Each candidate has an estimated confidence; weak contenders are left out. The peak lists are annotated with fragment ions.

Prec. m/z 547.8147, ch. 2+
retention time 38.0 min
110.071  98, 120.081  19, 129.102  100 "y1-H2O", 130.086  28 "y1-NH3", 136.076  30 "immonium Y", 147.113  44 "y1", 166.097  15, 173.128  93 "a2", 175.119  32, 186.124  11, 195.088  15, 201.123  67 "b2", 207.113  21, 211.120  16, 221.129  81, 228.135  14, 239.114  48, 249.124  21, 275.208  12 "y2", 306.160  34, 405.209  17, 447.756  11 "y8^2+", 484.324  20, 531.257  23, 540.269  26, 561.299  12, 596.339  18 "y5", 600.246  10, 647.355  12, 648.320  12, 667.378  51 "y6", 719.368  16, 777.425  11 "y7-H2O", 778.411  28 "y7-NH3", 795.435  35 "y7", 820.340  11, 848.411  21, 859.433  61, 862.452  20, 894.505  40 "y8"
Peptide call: SLVQAGTYKK
Probability correct: 0.99
Calculated mass: 1093.6132 Da
Precursor error: +1.5 ppm
Backbone bonds with an ion: 6 of 9
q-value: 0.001
Termini: one end was not made by the enzyme

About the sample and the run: Protease for the digest: trypsin. These are HCD spectra acquired on Orbitrap Exploris 480.